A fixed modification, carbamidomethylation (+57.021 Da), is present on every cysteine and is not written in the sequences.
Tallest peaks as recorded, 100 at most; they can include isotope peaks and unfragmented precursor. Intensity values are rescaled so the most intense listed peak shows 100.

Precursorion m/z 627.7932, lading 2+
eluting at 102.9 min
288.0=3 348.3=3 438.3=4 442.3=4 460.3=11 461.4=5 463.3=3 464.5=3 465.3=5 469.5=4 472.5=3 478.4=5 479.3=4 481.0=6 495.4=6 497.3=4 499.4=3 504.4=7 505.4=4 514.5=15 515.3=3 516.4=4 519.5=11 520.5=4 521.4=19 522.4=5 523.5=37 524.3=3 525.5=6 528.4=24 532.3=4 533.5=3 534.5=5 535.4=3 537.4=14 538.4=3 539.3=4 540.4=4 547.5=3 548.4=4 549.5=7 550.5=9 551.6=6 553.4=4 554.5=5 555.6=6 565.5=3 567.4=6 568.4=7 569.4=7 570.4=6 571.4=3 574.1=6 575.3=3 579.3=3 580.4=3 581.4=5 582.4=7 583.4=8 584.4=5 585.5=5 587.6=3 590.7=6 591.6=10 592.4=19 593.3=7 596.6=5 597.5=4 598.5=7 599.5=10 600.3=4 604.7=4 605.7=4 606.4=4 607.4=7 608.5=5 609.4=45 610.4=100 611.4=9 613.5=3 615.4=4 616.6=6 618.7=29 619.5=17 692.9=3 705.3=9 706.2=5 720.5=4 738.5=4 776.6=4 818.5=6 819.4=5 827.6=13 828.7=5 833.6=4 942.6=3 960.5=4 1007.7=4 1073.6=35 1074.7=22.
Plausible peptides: {"GFTMIGEHSIY": "98%"}
Calculated mass: 1253.5751 Da; Mass error: -2.6 ppm; Bond coverage: 7 of 10; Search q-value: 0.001; From protein: Complement decay-accelerating factor (CD55, P08174); Organism: Homo sapiens; Observed mass: 1253.572 Da; Order taken from the database: F2-M4, H8-S9
Peak assignments:
m/z 519.5: y4+
m/z 520.5: y4+ isotope
m/z 537.4: b10++
m/z 550.5: b5+
m/z 599.5: y10++
m/z 607.4: b6+
m/z 618.7: prec-H2O++
m/z 705.3: y6+
m/z 706.2: y6+ isotope
m/z 818.5: y7+
m/z 942.6: b9-H2O+
m/z 960.5: b9+
m/z 1073.6: b10+
m/z 1074.7: b10+ isotope

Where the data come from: The sample material stems from Homo sapiens. Proteins were digested with trypsin. Fragmentation technique: CID. Expect fragment mass errors of up to 0.5 m/z.